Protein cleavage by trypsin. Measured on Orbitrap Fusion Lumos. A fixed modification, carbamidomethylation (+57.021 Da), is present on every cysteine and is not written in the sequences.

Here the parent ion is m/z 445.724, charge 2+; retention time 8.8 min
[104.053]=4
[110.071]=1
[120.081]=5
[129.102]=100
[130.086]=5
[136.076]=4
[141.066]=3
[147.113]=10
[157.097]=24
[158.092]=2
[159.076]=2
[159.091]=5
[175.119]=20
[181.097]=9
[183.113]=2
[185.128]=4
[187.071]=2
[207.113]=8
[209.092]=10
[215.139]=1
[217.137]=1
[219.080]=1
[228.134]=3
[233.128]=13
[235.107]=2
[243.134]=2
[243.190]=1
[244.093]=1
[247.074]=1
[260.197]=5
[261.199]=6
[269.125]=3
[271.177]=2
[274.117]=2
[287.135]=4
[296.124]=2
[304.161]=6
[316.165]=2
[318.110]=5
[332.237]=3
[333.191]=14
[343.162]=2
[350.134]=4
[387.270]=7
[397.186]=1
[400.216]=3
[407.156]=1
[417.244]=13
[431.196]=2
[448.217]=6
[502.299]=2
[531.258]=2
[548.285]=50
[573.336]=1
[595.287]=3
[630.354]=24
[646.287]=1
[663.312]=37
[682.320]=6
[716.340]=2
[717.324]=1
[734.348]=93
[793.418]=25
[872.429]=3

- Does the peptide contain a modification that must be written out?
  None.

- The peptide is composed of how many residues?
  The peptide is 8 residues long.

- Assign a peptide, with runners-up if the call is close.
  GVADMLER (prob. 99%)

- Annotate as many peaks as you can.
  M immonium 104.053; a2+ 129.102; b2+ 157.097; y1-NH3+ 158.092; int(AD-CO) 159.076; y1+ 175.119; int(AD) 187.071; int(LE-CO) 215.139; int(DM-CO) 219.080; b3+ 228.134; int(LE) 243.134; int(DM) 247.074; y2-NH3+ 287.135; y2+ 304.161; int(ADM) 318.110; b4+ 343.162; y3-NH3+ 400.216; y3+ 417.244; int(ADML) 431.196; y4-NH3+ 531.258; y4+ 548.285; y5-NH3+ 646.287; y5+ 663.312; y6-NH3+ 717.324; y6+ 734.348

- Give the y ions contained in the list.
  y1, y2, y3, y4, y5 and y6.

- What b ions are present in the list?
  b2, b3 and b4.

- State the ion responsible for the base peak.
  m/z 129.102 corresponds to a2+, i.e. the first 2 residues (GV), charge 1+, minus CO.